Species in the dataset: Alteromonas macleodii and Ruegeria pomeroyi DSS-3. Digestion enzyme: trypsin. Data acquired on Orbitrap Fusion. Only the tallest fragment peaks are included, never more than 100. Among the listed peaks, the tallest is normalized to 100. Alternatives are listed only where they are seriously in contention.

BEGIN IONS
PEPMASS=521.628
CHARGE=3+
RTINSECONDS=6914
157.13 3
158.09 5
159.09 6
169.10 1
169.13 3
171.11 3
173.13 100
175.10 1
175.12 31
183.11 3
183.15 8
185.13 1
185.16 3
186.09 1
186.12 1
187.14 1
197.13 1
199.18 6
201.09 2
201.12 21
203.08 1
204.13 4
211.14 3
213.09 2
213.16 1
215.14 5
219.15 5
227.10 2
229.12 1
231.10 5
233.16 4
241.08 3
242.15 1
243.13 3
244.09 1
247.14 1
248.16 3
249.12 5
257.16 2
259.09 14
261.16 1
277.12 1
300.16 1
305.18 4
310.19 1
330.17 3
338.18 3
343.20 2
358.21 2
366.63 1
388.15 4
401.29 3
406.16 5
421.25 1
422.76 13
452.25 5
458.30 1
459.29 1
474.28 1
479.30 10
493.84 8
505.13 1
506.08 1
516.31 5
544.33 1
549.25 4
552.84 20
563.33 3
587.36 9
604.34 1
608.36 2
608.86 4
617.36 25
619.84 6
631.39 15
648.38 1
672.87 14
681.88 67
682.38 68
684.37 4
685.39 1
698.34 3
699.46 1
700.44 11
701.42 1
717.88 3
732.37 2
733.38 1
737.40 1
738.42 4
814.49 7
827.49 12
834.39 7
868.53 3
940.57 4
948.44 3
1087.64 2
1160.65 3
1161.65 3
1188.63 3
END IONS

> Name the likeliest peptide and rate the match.
SLEEFLGRPLFVR
Certainty: 99%

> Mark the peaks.
* 173.13 = a2
* 682.38 = y11^2+i
* 681.88 = y11^2
* 175.12 = y1
* 617.36 = y10^2
* 201.12 = b2
* 552.84 = y9^2
* 631.39 = y5
* 259.09 = internal EE
* 672.87 = y11-H2O^2
* 422.76 = y7^2
* 827.49 = y7-NH3
* 479.30 = y8^2
* 183.15 = internal PL-CO
* 231.10 = internal EE-CO
* 249.12 = internal EF-CO
* 219.15 = internal FV-CO
* 406.16 = internal EEF
* 215.14 = internal LE-CO
* 158.09 = y1-NH3
* 388.15 = internal EEF-H2O
* 233.16 = internal FL-CO
* 940.57 = y8-NH3
* 738.42 = y12^2
* 211.14 = internal PL
* 241.08 = internal EE-H2O
* 171.11 = internal LG
* 243.13 = internal LE
* 183.11 = b2-H2O
* 330.17 = b3
* 1087.64 = y9-NH3
* 608.36 = y10-H2O^2
* 257.16 = y2-NH3
* 358.21 = internal PLF
* 261.16 = internal FL
* 277.12 = internal EF
* 544.33 = y9-NH3^2
* 421.25 = y3
* 474.28 = internal FLGR
* 247.14 = internal FV
Probably co-isolated: ENLQVNPALADLLR [z=3] - b2 244.09, y3 401.29, y4 516.31, b6 698.34, y6 700.44, y8 868.53